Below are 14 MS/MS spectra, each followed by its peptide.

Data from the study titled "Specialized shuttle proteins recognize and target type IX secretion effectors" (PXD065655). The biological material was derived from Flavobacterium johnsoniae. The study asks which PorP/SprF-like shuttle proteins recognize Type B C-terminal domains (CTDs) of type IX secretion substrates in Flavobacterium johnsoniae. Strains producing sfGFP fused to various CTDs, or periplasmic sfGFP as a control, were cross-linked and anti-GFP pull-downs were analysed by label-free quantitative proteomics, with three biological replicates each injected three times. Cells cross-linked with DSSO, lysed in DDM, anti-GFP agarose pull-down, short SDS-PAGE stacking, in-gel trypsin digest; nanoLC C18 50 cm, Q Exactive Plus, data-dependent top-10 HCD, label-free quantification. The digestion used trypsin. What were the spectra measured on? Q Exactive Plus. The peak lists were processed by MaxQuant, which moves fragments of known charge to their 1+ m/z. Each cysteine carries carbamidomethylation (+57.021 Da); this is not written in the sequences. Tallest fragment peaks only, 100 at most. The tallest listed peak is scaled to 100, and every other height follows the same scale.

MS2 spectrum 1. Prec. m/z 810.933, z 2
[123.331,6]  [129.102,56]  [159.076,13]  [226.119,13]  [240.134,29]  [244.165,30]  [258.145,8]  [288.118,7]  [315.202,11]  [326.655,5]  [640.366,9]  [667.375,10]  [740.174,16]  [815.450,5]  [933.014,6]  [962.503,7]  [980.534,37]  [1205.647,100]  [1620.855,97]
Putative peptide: SAEKPQPAATPVEAPK (prob. 0.90)
Identified fragments:
y1-H2O	129.10
b2	159.08
int(PQ)	226.12
int(PAA)	240.13
y2	244.17
int(EK)	258.15
b3	288.12
y3	315.20
y6	640.37
y13^2+	667.38
y10	980.53
y12	1205.65
parent	1620.86

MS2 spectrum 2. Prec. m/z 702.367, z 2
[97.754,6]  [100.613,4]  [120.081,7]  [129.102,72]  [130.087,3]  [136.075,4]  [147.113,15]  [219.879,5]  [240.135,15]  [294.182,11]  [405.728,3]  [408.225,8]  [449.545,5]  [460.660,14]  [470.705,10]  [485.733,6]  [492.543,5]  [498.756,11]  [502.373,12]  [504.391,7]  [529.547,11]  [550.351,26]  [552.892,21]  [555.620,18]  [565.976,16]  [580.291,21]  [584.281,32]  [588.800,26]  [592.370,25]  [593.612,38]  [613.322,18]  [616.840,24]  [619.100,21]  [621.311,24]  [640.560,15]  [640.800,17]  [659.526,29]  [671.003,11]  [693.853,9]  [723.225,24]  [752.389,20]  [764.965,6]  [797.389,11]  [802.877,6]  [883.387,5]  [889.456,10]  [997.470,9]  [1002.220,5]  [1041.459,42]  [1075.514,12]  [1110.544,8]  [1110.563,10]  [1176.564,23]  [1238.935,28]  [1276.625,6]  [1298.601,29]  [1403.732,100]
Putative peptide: KVTGEHSGTVNFK (prob. 0.90)
Identified fragments:
immonium F	120.08
y1-H2O	129.10
y1-NH3	130.09
y1	147.11
y2	294.18
y3	408.23
b10^2+	498.76
parent-NH3^2+	693.85
y7	752.39
y8	889.46
y10	1075.51
b11	1110.56
y11	1176.56
parent	1403.73

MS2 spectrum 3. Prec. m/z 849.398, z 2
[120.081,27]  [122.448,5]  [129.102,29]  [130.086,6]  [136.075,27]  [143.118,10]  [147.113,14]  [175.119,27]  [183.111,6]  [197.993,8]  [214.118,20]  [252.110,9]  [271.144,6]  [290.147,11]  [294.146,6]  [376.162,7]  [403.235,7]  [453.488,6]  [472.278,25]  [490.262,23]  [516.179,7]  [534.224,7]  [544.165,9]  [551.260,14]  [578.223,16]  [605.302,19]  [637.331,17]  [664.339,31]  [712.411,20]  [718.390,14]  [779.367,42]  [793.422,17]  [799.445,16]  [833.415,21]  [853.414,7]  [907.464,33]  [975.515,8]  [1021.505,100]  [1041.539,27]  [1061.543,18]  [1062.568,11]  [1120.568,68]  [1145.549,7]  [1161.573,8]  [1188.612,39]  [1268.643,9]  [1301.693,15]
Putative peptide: SDNNFVNNGVFTVDR (prob. 0.99)
Identified fragments:
immonium F	120.08
y1	175.12
int(VN)	214.12
y2	290.15
int(NNF)	376.16
y4	490.26
b5	578.22
y5	637.33
y6-H2O	718.39
y7	793.42
y8	907.46
y9	1021.51
y10	1120.57

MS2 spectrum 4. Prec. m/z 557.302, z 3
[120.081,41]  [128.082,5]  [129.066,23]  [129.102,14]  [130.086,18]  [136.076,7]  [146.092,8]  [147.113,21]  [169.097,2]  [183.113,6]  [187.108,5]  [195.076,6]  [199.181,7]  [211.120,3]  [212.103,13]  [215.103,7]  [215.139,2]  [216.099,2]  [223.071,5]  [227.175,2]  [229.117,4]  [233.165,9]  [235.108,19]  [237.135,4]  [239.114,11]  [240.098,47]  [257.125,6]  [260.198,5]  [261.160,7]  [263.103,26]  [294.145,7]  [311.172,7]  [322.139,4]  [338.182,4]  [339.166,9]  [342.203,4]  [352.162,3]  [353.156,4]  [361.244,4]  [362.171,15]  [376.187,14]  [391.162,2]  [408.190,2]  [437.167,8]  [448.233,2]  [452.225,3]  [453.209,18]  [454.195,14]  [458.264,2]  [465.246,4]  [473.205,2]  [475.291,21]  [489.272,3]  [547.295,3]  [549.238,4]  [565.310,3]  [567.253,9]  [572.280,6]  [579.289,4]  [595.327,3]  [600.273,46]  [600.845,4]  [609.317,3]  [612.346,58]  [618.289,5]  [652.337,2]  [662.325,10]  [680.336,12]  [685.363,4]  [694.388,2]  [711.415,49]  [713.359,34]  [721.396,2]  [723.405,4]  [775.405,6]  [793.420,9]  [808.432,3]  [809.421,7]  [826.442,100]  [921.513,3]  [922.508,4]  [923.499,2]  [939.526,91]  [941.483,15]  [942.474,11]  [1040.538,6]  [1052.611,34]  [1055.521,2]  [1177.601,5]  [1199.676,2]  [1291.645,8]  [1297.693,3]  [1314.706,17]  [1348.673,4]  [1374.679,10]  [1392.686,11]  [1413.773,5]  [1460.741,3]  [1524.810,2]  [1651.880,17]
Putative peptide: QQVDFLLDVHNTIK (prob. 0.99)
Identified fragments:
immonium F	120.08
y1-H2O	129.10
y1-NH3	130.09
y1	147.11
int(VD-CO)	187.11
int(LL-CO)	199.18
int(VD)	215.10
int(TI)	215.14
int(NT)	216.10
int(LL)	227.18
int(LD)	229.12
int(FL-CO)	233.17
int(DF-CO)	235.11
int(VH)	237.14
b2-H2O	239.11
b2-NH3	240.10
b2	257.13
y2	260.20
int(FL)	261.16
int(DF)	263.10
b3-H2O	338.18
b3-NH3	339.17
int(LLD)	342.20
int(DVH)	352.16
int(HNT)	353.16
y3	361.24
int(VDF)	362.17
int(DFL)	376.19
int(VHNT)	452.23
b4-H2O	453.21
b4-NH3	454.20
y4-NH3	458.26
int(LDVH)	465.25
y4	475.29
int(DFLL)	489.27
b5-H2O	600.27
y5	612.35
b5	618.29
y6-NH3	694.39
y6	711.42
b6-H2O	713.36
y7-H2O	808.43
y7-NH3	809.42
y7	826.44
y8-H2O	921.51
y8-NH3	922.51
y8	939.53
b9-H2O	1040.54
y9	1052.61
b10-H2O	1177.60
y10	1199.68
b11-H2O	1291.65
y11	1314.71
b12-H2O	1392.69
y12	1413.77
y13-NH3	1524.81

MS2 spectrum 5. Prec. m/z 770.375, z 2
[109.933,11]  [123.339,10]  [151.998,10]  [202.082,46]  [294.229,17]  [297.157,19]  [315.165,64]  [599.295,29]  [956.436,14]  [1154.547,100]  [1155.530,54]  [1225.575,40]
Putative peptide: NSIAPTEIDNYFR (prob. 0.90)
Identified fragments:
b2	202.08
b3-H2O	297.16
b3	315.17
y4	599.30
y7	956.44
y9	1154.55
y10	1225.58

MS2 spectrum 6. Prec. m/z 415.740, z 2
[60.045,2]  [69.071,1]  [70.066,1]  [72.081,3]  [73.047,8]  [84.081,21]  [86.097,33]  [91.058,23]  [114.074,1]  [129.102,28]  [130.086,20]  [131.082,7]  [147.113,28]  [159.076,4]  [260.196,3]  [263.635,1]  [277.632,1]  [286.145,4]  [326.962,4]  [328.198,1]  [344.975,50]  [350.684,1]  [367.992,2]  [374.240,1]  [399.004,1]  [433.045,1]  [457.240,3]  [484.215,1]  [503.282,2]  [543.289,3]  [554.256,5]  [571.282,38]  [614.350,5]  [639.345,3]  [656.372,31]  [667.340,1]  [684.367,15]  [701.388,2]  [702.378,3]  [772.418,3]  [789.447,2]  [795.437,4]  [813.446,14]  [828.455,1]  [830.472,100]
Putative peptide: KAEQNLK (prob. 0.90); alternatively KAQENLK (prob. 0.05)
Identified fragments (best match):
immonium K-NH3	84.08
immonium L/I	86.10
y1-H2O	129.10
y1-NH3	130.09
y1	147.11
y2	260.20
b5-NH3^2+	277.63
b5^2+	286.15
y3	374.24
b4	457.24
a5	543.29
b5-NH3	554.26
b5	571.28
a6	656.37
b6-NH3	667.34
b6	684.37
y6	702.38
parent	830.47

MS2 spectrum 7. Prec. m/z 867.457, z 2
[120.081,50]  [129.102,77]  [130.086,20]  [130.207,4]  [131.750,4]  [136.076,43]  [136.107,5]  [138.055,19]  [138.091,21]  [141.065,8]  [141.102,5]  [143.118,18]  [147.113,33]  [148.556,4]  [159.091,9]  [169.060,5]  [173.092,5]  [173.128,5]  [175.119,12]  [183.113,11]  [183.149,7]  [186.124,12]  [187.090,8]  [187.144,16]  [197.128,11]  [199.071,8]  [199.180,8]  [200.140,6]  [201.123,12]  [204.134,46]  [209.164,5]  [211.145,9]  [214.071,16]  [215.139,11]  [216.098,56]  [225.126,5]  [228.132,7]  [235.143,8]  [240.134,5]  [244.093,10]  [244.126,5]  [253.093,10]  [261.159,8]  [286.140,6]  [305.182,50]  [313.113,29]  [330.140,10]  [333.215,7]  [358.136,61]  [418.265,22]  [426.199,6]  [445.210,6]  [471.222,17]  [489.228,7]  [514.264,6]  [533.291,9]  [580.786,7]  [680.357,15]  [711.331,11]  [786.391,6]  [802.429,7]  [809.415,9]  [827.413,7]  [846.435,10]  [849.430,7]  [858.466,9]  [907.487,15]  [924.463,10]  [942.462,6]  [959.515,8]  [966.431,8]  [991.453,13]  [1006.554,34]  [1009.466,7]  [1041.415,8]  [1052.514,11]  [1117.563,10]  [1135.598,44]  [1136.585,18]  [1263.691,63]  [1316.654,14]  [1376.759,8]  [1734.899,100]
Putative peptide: LIDDNGLSNQVFLTGK (prob. 0.90)
Identified fragments:
immonium F	120.08
y1-H2O	129.10
y1-NH3	130.09
y1	147.11
y2-H2O	186.12
a2	199.18
y2	204.13
b2-H2O	209.16
y3	305.18
int(SNQ)	330.14
y4	418.27
b9	942.46
b10-H2O	1052.51
b12	1316.65

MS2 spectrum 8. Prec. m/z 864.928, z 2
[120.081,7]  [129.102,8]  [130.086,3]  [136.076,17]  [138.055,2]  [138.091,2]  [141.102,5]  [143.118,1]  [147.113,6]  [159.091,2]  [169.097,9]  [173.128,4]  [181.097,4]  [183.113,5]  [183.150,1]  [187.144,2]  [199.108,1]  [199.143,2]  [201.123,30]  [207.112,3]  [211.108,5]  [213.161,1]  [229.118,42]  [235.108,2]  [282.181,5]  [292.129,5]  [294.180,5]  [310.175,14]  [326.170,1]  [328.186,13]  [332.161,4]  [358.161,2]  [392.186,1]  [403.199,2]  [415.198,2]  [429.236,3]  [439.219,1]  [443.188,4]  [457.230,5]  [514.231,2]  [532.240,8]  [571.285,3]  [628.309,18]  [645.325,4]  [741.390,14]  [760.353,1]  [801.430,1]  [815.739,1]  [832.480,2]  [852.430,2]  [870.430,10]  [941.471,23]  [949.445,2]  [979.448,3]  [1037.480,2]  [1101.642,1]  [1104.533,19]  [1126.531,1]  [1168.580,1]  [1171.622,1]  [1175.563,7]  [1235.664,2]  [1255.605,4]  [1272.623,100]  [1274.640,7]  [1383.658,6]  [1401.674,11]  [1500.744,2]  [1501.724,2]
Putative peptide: EVVEPAYAEIGNYFK (prob. 0.99)
Identified fragments:
immonium F	120.08
y1-H2O	129.10
y1-NH3	130.09
immonium Y	136.08
int(PA-CO)	141.10
y1	147.11
int(PA)	169.10
int(VV)	199.14
a2	201.12
int(AY-CO)	207.11
b2-H2O	211.11
b2	229.12
int(AY)	235.11
y2	294.18
b3-H2O	310.18
int(VEP)	326.17
b3	328.19
int(PAY)	332.16
int(PAYA)	403.20
a4	429.24
b4-H2O	439.22
b4	457.23
int(PAYAE)	532.24
y4	571.29
y5	628.31
int(PAYAEI)	645.33
y6	741.39
y7-H2O	852.43
y7	870.43
y8	941.47
y9	1104.53
y10	1175.56
b12	1272.62
y12-H2O	1383.66
y12	1401.67
y13	1500.74

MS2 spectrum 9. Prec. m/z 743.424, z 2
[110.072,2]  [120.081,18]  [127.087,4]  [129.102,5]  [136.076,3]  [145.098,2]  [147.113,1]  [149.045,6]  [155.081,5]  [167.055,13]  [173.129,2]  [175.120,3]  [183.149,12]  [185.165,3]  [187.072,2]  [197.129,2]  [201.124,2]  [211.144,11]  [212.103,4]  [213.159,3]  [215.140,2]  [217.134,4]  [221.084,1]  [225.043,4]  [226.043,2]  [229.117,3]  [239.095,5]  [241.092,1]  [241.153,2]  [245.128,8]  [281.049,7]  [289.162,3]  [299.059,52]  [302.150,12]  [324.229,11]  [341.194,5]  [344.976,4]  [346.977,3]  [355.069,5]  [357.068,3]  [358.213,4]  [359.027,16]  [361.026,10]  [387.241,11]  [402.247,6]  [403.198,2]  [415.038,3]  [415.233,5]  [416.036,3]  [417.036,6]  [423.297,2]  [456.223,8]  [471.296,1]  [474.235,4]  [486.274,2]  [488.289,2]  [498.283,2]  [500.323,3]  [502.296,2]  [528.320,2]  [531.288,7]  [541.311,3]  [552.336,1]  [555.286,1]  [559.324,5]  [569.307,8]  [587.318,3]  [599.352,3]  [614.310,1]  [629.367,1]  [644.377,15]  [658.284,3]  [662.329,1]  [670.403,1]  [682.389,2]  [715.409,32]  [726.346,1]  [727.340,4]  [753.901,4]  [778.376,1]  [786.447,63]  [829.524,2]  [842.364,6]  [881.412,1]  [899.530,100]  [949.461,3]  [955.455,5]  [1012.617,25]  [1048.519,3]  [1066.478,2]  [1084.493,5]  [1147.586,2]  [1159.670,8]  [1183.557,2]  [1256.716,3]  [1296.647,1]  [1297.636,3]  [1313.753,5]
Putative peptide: ATGPFILAALELNR (prob. 0.99)
Identified fragments:
immonium F	120.08
a2	145.10
b2-H2O	155.08
y1	175.12
b3-H2O	212.10
int(PF-CO)	217.13
int(PF)	245.13
y2	289.16
int(GPF)	302.15
int(PFI)	358.21
y3	402.25
int(TGPF)	403.20
int(GPFI)	415.23
b5-H2O	456.22
int(PFIL)	471.30
b5	474.24
y4	531.29
a6	559.32
b6-H2O	569.31
b6	587.32
y5	644.38
b7-H2O	682.39
y6	715.41
y7	786.45
y8	899.53
y9	1012.62
y10	1159.67
y12	1313.75

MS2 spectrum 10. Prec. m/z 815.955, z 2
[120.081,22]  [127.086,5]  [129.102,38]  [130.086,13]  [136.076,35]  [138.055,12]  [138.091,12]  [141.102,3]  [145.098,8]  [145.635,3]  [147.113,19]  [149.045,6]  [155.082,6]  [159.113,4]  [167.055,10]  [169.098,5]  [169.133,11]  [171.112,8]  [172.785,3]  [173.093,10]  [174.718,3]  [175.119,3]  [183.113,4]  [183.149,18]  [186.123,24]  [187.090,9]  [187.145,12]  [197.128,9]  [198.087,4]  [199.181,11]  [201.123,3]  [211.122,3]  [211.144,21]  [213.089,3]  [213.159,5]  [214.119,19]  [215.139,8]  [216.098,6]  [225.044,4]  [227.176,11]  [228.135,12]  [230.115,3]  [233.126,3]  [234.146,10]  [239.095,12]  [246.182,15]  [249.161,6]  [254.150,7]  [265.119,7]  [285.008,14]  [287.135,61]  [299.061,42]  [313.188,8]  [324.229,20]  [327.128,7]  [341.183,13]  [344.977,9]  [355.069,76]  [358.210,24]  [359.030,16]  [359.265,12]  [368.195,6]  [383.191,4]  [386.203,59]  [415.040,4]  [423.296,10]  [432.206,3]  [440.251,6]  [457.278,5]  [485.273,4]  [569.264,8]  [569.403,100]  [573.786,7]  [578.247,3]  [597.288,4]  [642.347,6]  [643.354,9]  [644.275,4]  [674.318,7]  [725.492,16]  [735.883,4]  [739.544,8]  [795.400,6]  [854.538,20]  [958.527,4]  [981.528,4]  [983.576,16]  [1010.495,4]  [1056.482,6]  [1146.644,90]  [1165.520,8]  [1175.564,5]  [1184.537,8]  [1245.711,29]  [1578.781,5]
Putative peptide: TANVVYEEGVPLIVK (prob. 0.99)
Identified fragments:
y1-H2O	129.10
y1-NH3	130.09
immonium Y	136.08
a2	145.10
y1	147.11
b2-H2O	155.08
int(VP-CO)	169.13
b2	173.09
int(PL-CO)	183.15
int(NV-CO)	186.12
int(VP)	197.13
int(LI-CO)	199.18
int(PL)	211.14
int(IV)	213.16
int(NV)	214.12
int(LI)	227.18
y2	246.18
int(GVP)	254.15
b3	287.14
int(NVV)	313.19
int(PLI)	324.23
a4	358.21
y3	359.27
b4-H2O	368.20
int(EGVP)	383.19
b4	386.20
int(VPLI)	423.30
a5	457.28
b5	485.27
y5	569.40
y7	725.49
y8	854.54
y9	983.58
y10	1146.64
y11	1245.71

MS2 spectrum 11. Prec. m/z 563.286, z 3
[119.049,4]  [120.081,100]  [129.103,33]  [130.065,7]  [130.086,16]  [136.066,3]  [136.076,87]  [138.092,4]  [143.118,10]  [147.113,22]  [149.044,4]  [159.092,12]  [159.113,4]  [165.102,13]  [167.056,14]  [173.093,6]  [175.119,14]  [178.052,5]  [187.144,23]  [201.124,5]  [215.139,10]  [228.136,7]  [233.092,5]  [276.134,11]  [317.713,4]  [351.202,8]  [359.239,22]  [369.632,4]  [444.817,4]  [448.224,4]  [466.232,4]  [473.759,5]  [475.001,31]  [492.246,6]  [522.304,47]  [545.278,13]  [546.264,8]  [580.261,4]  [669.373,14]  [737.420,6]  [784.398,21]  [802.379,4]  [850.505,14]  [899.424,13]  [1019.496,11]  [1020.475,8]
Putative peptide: KVDLGNYNDFYIAR (prob. 0.90)
Identified fragments:
immonium F	120.08
immonium Y	136.08
y1	175.12
y3	359.24
y4	522.30
y5	669.37
y6	784.40

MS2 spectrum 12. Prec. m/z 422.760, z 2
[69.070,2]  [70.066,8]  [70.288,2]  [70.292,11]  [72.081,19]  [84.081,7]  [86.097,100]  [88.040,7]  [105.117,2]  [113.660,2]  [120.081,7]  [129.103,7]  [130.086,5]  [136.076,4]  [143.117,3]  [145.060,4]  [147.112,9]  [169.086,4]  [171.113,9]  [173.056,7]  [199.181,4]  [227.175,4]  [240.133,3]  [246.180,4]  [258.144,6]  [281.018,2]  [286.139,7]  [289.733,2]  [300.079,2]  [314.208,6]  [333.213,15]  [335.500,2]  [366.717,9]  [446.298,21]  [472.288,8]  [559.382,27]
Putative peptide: DGLLISVK (prob. 0.99)
Identified fragments:
immonium V	72.08
immonium K-NH3	84.08
immonium L/I	86.10
a1	88.04
y1-H2O	129.10
y1-NH3	130.09
int(GL-CO)	143.12
a2	145.06
y1	147.11
int(GL)	171.11
b2	173.06
int(LL-CO)	199.18
int(LL)	227.18
y2	246.18
a3	258.14
b3	286.14
int(LIS)	314.21
y3	333.21
y4	446.30
y5	559.38

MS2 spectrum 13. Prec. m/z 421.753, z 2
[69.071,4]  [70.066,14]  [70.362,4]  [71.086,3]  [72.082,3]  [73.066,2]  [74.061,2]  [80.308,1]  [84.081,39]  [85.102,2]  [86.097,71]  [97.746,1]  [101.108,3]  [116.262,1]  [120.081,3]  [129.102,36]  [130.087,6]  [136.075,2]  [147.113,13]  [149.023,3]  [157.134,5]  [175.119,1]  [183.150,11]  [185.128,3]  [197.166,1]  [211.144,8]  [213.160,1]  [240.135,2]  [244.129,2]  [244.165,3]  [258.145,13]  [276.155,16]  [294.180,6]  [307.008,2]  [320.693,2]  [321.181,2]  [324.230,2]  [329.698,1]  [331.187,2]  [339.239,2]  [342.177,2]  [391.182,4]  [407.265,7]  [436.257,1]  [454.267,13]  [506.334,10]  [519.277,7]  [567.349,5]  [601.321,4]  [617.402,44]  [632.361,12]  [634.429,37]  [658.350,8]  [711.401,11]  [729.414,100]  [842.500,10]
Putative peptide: IPLKDEK (prob. 0.99)
Identified fragments:
immonium P	70.07
immonium K-NH3	84.08
immonium L/I	86.10
immonium K	101.11
y1-H2O	129.10
y1-NH3	130.09
y1	147.11
a2	183.15
b2	211.14
int(KD)	244.13
y2-H2O	258.15
y2	276.16
b3	324.23
int(PLK)	339.24
y3	391.18
int(PLKD)	454.27
y4	519.28
b5	567.35
y5	632.36
y6-H2O	711.40
y6	729.41
parent	842.50

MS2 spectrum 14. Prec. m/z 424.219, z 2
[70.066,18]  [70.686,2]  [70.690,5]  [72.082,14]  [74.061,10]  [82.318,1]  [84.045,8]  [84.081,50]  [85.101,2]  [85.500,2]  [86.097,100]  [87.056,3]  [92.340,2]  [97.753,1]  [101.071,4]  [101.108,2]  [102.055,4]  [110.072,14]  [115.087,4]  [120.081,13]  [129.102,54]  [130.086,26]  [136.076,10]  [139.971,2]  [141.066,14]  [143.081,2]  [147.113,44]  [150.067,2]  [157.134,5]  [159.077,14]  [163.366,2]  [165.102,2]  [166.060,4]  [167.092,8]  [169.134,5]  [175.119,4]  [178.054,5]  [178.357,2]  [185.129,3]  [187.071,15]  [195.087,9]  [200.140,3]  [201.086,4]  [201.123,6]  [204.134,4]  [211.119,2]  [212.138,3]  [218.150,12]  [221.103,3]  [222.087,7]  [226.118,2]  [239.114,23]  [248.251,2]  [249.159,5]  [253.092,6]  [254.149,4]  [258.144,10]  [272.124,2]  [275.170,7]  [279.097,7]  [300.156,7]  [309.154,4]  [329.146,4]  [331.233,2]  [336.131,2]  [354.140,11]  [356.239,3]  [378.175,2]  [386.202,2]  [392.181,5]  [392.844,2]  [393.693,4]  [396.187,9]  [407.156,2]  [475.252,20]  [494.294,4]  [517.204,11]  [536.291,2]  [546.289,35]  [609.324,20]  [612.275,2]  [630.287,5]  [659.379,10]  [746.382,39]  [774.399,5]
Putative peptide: THDYLAK (prob. 0.99)
Identified fragments:
a1	74.06
immonium K-NH3	84.08
immonium L/I	86.10
immonium K	101.11
immonium H	110.07
y1-H2O	129.10
y1-NH3	130.09
immonium Y	136.08
y1	147.11
int(LA-CO)	157.13
int(LA)	185.13
y2-H2O	200.14
y2-NH3	201.12
a2	211.12
y2	218.15
b2-H2O	221.10
b2	239.11
int(HD)	253.09
int(DY)	279.10
y3	331.23
b3-H2O	336.13
b3	354.14
int(DYL)	392.18
y4	494.29
b4	517.20
y5	609.32
b5-H2O	612.28
b5	630.29
y6	746.38